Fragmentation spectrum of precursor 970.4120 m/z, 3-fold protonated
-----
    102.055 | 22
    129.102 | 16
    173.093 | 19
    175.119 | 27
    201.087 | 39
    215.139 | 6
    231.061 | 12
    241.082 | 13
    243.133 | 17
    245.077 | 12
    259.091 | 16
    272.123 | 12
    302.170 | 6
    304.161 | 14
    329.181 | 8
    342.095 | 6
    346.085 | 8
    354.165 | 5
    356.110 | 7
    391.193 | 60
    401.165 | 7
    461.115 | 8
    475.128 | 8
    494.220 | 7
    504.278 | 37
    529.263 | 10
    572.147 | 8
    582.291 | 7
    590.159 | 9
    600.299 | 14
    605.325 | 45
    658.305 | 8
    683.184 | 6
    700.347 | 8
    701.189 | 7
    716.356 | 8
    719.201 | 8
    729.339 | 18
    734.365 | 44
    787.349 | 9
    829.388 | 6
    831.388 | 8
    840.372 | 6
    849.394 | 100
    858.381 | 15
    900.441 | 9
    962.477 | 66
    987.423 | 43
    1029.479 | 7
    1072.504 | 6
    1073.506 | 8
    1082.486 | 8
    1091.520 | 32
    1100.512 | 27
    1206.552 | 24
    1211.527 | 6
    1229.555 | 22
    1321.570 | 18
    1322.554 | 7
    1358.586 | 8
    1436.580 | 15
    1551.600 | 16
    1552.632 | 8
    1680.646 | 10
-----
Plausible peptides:
1. AEAEKAEEELEEDDDDELDETLSER (almost certain)
Molecular formula: C116H181N29O58
Mass error: +1.3 ppm
Backbone bonds with an ion: 23 of 24
Source protein: Mitochondrial import receptor subunit TOM22 homolog (Tomm22, Q9CPQ3)
Residues: 23-47
Measured neutral mass: 2908.214 Da
Assigned peaks: 102.055 is imm. E | 173.093 is a2+ | 175.119 is y1+ | 201.087 is b2+ | 215.139 is TL internal | 231.061 is DD internal | 241.082 is EE-H2O internal | 243.133 is EL internal | 245.077 is ED internal | 259.091 is EE internal | 272.123 is b3+ | 302.170 is TLS internal | 304.161 is y2+ | 329.181 is AEK internal | 346.085 is DDD internal | 391.193 is y3+ | 401.165 is b4+ | 461.115 is DDDD internal | 475.128 is EDDD internal | 494.220 is b9++ | 504.278 is y4+ | 529.263 is b5+ | 582.291 is b6-H2O+ | 600.299 is b6+ | 605.325 is y5+ | 716.356 is y6-H2O+ | 729.339 is b7+ | 734.365 is y6+ | 831.388 is y7-H2O+ | 840.372 is b8-H2O+ | 849.394 is y7+ | 858.381 is b8+ | 962.477 is y8+ | 987.423 is b9+ | 1073.506 is y9-H2O+ | 1082.486 is b10-H2O+ | 1091.520 is y9+ | 1100.512 is b10+ | 1206.552 is y10+ | 1211.527 is b11-H2O+ | 1229.555 is b11+ | 1321.570 is y11+ | 1358.586 is b12+ | 1436.580 is y12+ | 1680.646 is y14+

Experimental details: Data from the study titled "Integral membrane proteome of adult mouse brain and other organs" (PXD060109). Organism of origin: Mus musculus. Sample conditions: genotype: wild type; material: forebrain; extract: integral membrane fraction (carbonate-extracted); time: adult. The protease used was trypsin.